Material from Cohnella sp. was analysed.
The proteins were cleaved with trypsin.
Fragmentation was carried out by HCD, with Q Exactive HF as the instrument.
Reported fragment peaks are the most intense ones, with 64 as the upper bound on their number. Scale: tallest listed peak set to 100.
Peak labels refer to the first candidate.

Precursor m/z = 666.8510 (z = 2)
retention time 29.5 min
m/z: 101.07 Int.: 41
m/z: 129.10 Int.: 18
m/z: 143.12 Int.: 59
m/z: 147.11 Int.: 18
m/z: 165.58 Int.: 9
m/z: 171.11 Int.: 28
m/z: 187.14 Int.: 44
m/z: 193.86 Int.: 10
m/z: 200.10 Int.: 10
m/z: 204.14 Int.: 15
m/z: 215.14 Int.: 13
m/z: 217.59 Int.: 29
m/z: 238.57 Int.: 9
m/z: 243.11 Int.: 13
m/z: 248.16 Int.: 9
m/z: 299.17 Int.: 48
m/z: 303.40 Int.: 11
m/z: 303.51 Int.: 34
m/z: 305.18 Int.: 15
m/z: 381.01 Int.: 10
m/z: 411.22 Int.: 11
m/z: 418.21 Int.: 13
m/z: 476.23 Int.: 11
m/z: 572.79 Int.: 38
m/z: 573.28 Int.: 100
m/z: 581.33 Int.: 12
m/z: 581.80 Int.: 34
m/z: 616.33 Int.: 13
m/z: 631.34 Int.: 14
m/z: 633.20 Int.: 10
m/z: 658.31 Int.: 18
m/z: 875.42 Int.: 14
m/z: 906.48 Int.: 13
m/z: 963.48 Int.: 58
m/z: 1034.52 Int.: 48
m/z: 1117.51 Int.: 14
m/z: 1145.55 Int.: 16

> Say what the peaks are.
147.11 is y1; 248.16 is y2; 305.18 is y3; 581.33 is y5; 906.48 is y8; 963.48 is y9; 1034.52 is y10; 581.80 is y11++; 631.34 is y12++; 171.11 is b2; 299.17 is b3; 129.10 is y1-H2O; 1145.55 is y11-NH3; 572.79 is y11-H2O++; 573.28 is y11-NH3++; 143.12 is a2; 200.10 is internal QA; 101.07 is imm. Q

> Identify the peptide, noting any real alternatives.
AVQAGTSHYLGTK [99%]

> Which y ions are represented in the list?
y1, y2, y3, y5, y8, y9, y10, y11 and y12.

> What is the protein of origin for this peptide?
Proline--tRNA ligase (proS, A0A3D9KJW1, Cohnella phaseoli), residues 227 to 239; it is shared, with other genes numbering 1.

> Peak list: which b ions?
b2 and b3.

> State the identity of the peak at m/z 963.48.
m/z 963.48 = y9; the last 9 residues (GTSHYLGTK), charge 1+.